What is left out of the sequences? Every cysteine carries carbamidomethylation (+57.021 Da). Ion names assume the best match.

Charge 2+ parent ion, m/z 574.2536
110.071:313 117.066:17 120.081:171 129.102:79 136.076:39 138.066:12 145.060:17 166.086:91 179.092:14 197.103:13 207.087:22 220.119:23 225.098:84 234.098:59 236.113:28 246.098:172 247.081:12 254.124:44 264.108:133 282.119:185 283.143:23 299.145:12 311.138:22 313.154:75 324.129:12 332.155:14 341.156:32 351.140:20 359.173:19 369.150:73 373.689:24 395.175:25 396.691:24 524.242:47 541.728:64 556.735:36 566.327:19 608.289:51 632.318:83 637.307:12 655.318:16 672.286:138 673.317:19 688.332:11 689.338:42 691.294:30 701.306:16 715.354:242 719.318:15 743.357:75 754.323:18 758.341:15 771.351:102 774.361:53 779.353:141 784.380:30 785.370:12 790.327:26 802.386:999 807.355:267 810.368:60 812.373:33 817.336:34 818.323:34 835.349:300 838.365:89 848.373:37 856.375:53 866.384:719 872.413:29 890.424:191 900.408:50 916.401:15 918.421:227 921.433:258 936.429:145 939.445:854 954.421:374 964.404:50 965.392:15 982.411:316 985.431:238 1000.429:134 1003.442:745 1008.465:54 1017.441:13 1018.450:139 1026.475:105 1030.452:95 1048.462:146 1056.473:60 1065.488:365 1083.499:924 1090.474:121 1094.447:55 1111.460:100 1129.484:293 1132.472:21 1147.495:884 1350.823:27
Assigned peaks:
ion	m/z
y1 +F	166.086
y2 +F	313.154
y4 +RY	632.318
y5 +M[+15.9949]	779.353
y6 +S	866.384
y7 +H	1003.442
y8 +S	1090.474
b2 +GS	145.060
b3 +H	282.119
b4 +S	369.150
b6 +M[+15.9949]R	672.286
b7 +Y	835.349
b8 +F	982.411
y5-CH4SO	715.354
y6-CH4SO	802.386
y6-H2O	848.373
y7-CH4SO	939.445
y7-H2O	985.431
y8-CH4SO	1026.475
b3-H2O	264.108
b4-H2O	351.140
b6-CH4SO	608.289
b7-CH4SO	771.351
b7-H2O	817.336
b7-NH3	818.323
b8-CH4SO	918.421
b8-H2O	964.404
b8-NH3	965.392
a2	117.066
a3	254.124
a4	341.156
a7	807.355
a8	954.421
parent	1147.495
immonium H	110.071
immonium F	120.081
immonium Y	136.076
Rank 1: GSHSM[+15.9949]RYFF [near certain]
Elemental formula: C52H70N14O14S
Monoisotopic mass: 1146.4917 Da
Explained intensity: 64%
Bond coverage: 8 of 8
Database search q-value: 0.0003

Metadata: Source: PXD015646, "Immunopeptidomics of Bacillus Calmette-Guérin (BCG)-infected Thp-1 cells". Sample details: organism: Homo sapiens infected with Mycobacterium bovis BCG; strain: THP-1; material: macrophage-like cells (PMA-differentiated); treatment: infection with BCG-GFP; extract: HLA class I-bound peptides (W6/32 immunoprecipitation); fraction: pooled odd HPLC fractions. The peptides were analyzed without enzymatic digestion. MS/MS acquired on Orbitrap Fusion Lumos.